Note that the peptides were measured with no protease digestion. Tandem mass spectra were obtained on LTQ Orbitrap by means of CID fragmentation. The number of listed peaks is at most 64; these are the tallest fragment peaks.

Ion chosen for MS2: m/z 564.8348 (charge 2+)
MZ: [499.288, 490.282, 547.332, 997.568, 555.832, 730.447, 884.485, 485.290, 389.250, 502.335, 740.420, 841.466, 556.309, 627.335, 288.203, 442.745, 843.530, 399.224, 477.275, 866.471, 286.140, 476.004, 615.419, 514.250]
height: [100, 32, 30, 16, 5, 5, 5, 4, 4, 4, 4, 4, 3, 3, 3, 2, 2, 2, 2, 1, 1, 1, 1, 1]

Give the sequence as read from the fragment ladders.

Precursor m/z 564.8348, charge 2+, neutral mass 1127.655 Da.

y ions: C-terminus first, starting mass water plus a proton (19.018):
y2 288.203: +269.185 = a gap (could be L/I + R, in either order)
y3 389.250: +101.047 = T
y4 502.335: +113.085 = L/I
y5 615.419: +113.084 = L/I
y6 730.447: +115.028 = D
y7 843.530: +113.083 = L/I
Delta (MH+ - last y): 285.13 = a gap (could be E + R, or V + W, in either order)

b series, N-terminal residue first, counted from a proton (1.007):
b? 286.140: +285.133 = a gap (could be E + R, or V + W, in either order)
b? 399.224: +113.084 = L/I
b? 514.250: +115.026 = D
b? 627.335: +113.085 = L/I
b? 740.420: +113.085 = L/I
b? 841.466: +101.046 = T
b? 997.568: +156.102 = R
Difference between MH+ less water and the last b ion: 113.08 = L/I

So far the sequence reads [gap 285.133]LDLLTRL, with masses in place of the unread parts. L stands for leucine or isoleucine, which have the same mass.

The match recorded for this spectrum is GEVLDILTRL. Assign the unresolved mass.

GEV accounts for the 285.133 gap (calc. 285.132).
The whole peptide comes to 1127.655 Da, against 1127.655 measured.

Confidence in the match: 99%
Marked peaks:
288.203 → y2
389.250 → y3
502.335 → y4
615.419 → y5
730.447 → y6
843.530 → y7
286.140 → b3
399.224 → b4
514.250 → b5
627.335 → b6
740.420 → b7
841.466 → b8
997.568 → b9
499.288 → b9++
490.282 → b9-H2O++
555.832 → prec-H2O++